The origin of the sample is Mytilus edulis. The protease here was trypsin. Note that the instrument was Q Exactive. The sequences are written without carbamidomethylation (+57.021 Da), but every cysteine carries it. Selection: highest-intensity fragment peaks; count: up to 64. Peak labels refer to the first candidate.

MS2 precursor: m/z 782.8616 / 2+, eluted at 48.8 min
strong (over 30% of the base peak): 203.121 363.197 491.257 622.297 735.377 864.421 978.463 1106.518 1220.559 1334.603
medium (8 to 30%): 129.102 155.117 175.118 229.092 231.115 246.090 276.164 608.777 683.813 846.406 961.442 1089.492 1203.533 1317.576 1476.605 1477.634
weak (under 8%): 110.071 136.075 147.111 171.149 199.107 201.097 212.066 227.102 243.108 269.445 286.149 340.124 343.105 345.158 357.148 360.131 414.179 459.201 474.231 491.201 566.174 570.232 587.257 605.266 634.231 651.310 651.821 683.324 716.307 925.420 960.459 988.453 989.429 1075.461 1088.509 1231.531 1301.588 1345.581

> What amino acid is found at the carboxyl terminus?
R = arginine.

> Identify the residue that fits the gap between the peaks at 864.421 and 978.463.
The spacing comes out at 114.042. That corresponds to asparagine (N), residue mass 114.043.

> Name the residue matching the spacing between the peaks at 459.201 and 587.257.
The gap equals 128.056 and corresponds to glutamine (Q), which has a residue mass of 128.059.

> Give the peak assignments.
mz,ion
175.118,y1
201.097,internal-NN-CO
203.121,a2
229.092,internal-NN
231.115,b2
243.108,internal-NQ
246.090,internal-MN
276.164,y2
345.158,b3
357.148,internal-NNQ
360.131,internal-MNN
363.197,y3
459.201,b4
474.231,y4-NH3
491.257,y4
570.232,b5-NH3
587.257,b5
605.266,y5-NH3
622.297,y5
735.377,y6
846.406,y7-H2O
864.421,y7
925.420,b8-H2O
960.459,y8-H2O
961.442,y8-NH3
978.463,y8
1088.509,y9-H2O
1089.492,y9-NH3
1106.518,y9
1203.533,y10-NH3
1220.559,y10
1317.576,y11-NH3
1334.603,y11

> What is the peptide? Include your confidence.
VMNNQNELMQSTR
Confidence: 0.99
Alternative assignments: none

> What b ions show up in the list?
b2, b3, b4 and b5.

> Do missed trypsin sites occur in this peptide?
None.

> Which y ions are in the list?
y1, y2, y3, y4, y5, y6, y7, y8, y9, y10 and y11.